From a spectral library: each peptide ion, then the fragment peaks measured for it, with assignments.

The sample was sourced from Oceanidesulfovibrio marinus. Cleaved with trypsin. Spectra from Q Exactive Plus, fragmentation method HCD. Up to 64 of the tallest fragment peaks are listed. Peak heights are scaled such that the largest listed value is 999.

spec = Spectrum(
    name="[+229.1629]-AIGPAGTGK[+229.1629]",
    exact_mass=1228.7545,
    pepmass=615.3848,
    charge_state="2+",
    peaks={110.071: 101, 120.081: 29, 136.075: 54, 153.837: 42, 156.077: 47, 158.092: 29, 167.118: 46, 173.149: 35, 175.119: 116, 175.156: 33, 176.159: 63, 178.053: 63, 210.025: 46, 230.170: (579, "cleaved tag"), 241.092: 33, 248.180: 199, 273.212: (132, "a1"), 280.219: 40, 294.217: 55, 301.058: 35, 301.206: (387, "b1"), 317.202: 153, 346.183: 75, 356.070: 38, 357.066: 79, 358.066: 142, 359.063: 78, 360.244: 90, 376.274: (118, "y1"), 386.296: (103, "a2"), 388.238: 431, 414.233: 42, 414.290: (347, "b2"), 428.786: 72, 433.296: (78, "y2"), 471.312: (172, "b3"), 473.327: 151, 500.338: 33, 501.322: 999, 534.338: (70, "y3"), 549.323: 175, 551.328: 196, 570.344: 44, 570.648: 50, 570.981: 35, 571.380: 65, 581.817: 45, 582.814: 134, 587.370: 565, 587.426: 41, 591.365: (102, "y4"), 593.369: 38, 597.353: 46, 606.380: (73, "precursor-H2O++"), 626.369: 38, 639.403: (33, "b5"), 759.454: (141, "y6"), 816.476: (295, "y7"), 929.561: (137, "y8"), 987.426: 37, 1000.597: 57, 1071.631: 112, 1072.640: 132, 1075.645: 91}
)
Probability: 99%

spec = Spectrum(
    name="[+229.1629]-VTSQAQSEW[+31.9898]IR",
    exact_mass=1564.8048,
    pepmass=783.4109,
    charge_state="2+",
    peaks={110.071: 382, 158.092: (83, "y1-NH3"), 173.071: 67, 173.150: 68, 175.119: (751, "y1"), 176.159: 59, 191.081: 62, 195.847: 71, 195.972: 72, 195.982: 65, 200.103: (76, "internal QA"), 217.082: (66, "internal SE"), 220.565: 117, 220.579: 205, 230.170: (999, "cleaved tag"), 248.180: 123, 271.176: (141, "y2-NH3"), 288.202: (509, "y2"), 301.243: (448, "a1"), 301.666: 58, 329.238: (659, "b1"), 358.228: 88, 376.275: 149, 430.285: (218, "b2"), 457.251: 78, 460.204: 58, 466.256: 66, 506.271: (225, "y3"), 517.318: (117, "b3"), 572.361: 110, 608.777: 204, 626.309: 60, 645.375: (226, "b4"), 658.324: 64, 701.876: 102, 710.391: 102, 716.413: (147, "b5"), 719.392: 67, 722.345: (89, "y5"), 729.938: 355, 742.927: 158, 751.440: 327, 761.396: 215, 761.944: 273, 768.402: 65, 774.405: (319, "precursor-H2O++"), 774.904: (430, "precursor-H2O++ isotope"), 775.921: 67, 844.472: (271, "b6"), 850.401: (86, "y6"), 921.439: (124, "y7"), 931.504: (121, "b7"), 1042.536: (57, "b8-H2O"), 1049.505: (61, "y8"), 1060.545: (342, "b8"), 1079.479: 149, 1136.528: (173, "y9"), 1237.582: (505, "y10"), 1278.614: (200, "b9"), 1336.649: 78, 1392.685: 76, 1407.684: 273, 1408.685: 405, 1411.702: 232}
)
Probability: 90%

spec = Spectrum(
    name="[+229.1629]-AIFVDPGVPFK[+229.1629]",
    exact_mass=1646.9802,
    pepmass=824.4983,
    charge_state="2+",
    peaks={101.071: 79, 102.055: 142, 110.072: 82, 120.081: (643, "imm F"), 136.076: 118, 175.119: 200, 197.128: 101, 225.123: 103, 230.170: (676, "cleaved tag"), 243.134: 81, 245.077: 203, 248.180: 402, 263.102: 259, 284.140: 87, 301.207: (261, "b1"), 354.166: 207, 376.275: (865, "y1"), 387.271: 188, 392.144: 126, 414.291: (331, "b2"), 447.313: 100, 475.344: 430, 529.318: 109, 552.792: 87, 555.809: 92, 561.359: (215, "b3"), 564.807: 213, 585.355: 94, 587.370: 94, 588.312: 103, 600.355: 263, 606.384: 204, 620.396: (647, "y3"), 660.430: (152, "b4"), 661.354: 71, 677.843: 107, 692.375: 117, 706.372: 155, 713.439: 509, 734.442: 97, 741.891: 90, 775.454: (733, "b5"), 803.087: 805, 803.421: 999, 803.755: 444, 813.401: 73, 860.510: 124, 862.501: 93, 862.990: 111, 873.540: (699, "y6"), 904.508: 89, 916.474: 90, 936.503: 80, 940.027: 95, 972.024: 130, 975.536: 106, 1010.991: 92, 1028.597: (183, "b8"), 1053.573: 84, 1069.581: 82, 1104.581: 72, 1128.611: 81, 1158.068: 85, 1175.613: 116}
)
Probability: 99%

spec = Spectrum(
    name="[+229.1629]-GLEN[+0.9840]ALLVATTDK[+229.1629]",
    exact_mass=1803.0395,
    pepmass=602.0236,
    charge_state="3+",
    peaks={102.055: (73, "imm E"), 110.071: 83, 120.081: 434, 136.076: 216, 155.081: 168, 156.077: 112, 159.091: 175, 167.081: 67, 169.133: 105, 197.128: 81, 199.107: 87, 227.103: 123, 230.170: (434, "cleaved tag"), 254.150: 81, 273.212: 83, 315.259: 75, 323.691: 64, 343.253: 95, 358.194: 67, 376.275: (999, "y1"), 400.275: (124, "b2"), 414.736: 107, 429.268: 271, 433.296: 68, 447.312: 145, 459.312: 94, 460.783: 63, 471.279: 92, 475.343: 177, 491.302: (238, "y2"), 506.317: 80, 523.304: 65, 523.349: 64, 531.312: 88, 549.323: 298, 569.801: 69, 570.326: 143, 574.340: (69, "y3-H2O"), 588.352: 131, 592.350: (177, "y3"), 592.793: 105, 604.386: 257, 607.364: 101, 616.264: 77, 634.376: 80, 644.345: (96, "b4"), 693.397: (184, "y4"), 703.456: 65, 715.385: (282, "b5"), 736.397: 114, 740.402: 79, 746.422: (71, "y5-H2O"), 747.462: 123, 754.408: 66, 760.475: 84, 764.435: (181, "y5"), 800.514: 71, 828.465: (478, "b6"), 833.460: 139, 840.476: 116, 857.528: 118, 901.484: 102, 929.505: 87, 941.550: (244, "b7")}
)
Probability: 95%

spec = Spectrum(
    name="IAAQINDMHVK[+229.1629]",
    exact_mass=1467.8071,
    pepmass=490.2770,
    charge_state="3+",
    peaks={101.071: (191, "imm Q"), 104.053: (62, "imm M"), 110.072: (270, "imm H"), 112.087: 76, 115.087: 109, 120.081: 110, 136.076: 335, 143.082: 96, 157.133: (642, "a2"), 167.055: 103, 169.097: 82, 175.119: 295, 183.076: 90, 185.128: (638, "b2"), 186.087: 89, 197.128: 67, 200.103: 395, 220.946: 108, 230.170: (666, "cleaved tag"), 248.180: 177, 255.145: 175, 256.165: (77, "b3"), 271.140: (188, "internal AAQ"), 272.171: 74, 301.207: 90, 306.705: (209, "y3++"), 343.161: (82, "internal IND"), 356.183: 68, 372.225: (122, "y4++"), 376.275: (999, "y1"), 377.205: 73, 401.984: 166, 402.981: 71, 414.291: 174, 415.250: 83, 418.995: 175, 419.995: 566, 420.992: 282, 422.284: 928, 457.783: 79, 458.286: 322, 468.927: 257, 473.329: 87, 475.344: (549, "y2"), 486.760: (252, "y6++"), 501.287: 71, 528.324: 89, 543.302: (342, "y7++"), 584.863: 62, 598.820: (204, "y8-NH3++"), 599.382: 253, 612.403: (375, "y3"), 614.368: 123, 626.371: 354, 642.850: (253, "y9++"), 655.906: 64, 656.406: 120, 656.907: 206, 657.406: 270, 657.908: 362, 678.368: (162, "y10++"), 743.442: (120, "y4"), 858.471: (85, "y5"), 972.515: (124, "y6")}
)
Probability: 99%

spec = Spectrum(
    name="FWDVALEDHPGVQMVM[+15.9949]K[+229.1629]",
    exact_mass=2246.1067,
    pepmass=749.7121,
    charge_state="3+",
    peaks={110.072: (201, "imm H"), 120.081: (999, "imm F"), 132.081: 128, 159.091: (226, "imm W"), 175.086: 997, 175.119: 279, 187.086: 233, 230.170: (373, "cleaved tag"), 273.212: 105, 286.139: (139, "internal DVA"), 301.207: 208, 302.113: 250, 306.159: (690, "a2"), 334.154: (517, "b2"), 338.182: 143, 376.275: (196, "y1"), 401.265: 286, 429.265: 182, 449.181: (666, "b3"), 459.312: (201, "y2-CH4SO"), 495.219: (75, "internal LEDH"), 523.312: (171, "y2"), 535.814: (130, "y8-CH4SO++"), 538.261: 88, 542.349: 83, 558.381: (98, "y3-CH4SO"), 566.249: 83, 566.301: 77, 567.814: (211, "y8++"), 582.837: 318, 604.345: 89, 622.380: (115, "y3"), 639.379: 228, 670.328: 78, 671.332: 88, 689.420: (90, "y4-CH4SO"), 695.920: 191, 740.405: 185, 740.898: 199, 744.755: 82, 745.463: 80, 753.421: (78, "y4"), 760.358: 105, 780.352: 117, 782.920: (150, "y12-CH4SO++"), 814.921: (139, "y12++"), 818.438: (240, "y13-CH4SO++"), 827.482: 100, 828.486: 147, 850.438: (239, "y13++"), 859.424: 109, 867.974: (80, "y14-CH4SO++"), 899.974: (104, "y14++"), 925.486: (194, "y15-CH4SO++"), 933.525: 83, 956.463: 126, 957.483: (246, "y15++"), 1069.544: 80, 1070.626: (352, "y8-CH4SO"), 1134.622: (281, "y8"), 1197.612: 102, 1339.680: 151, 1340.685: 187, 1342.688: 178}
)
Probability: 99%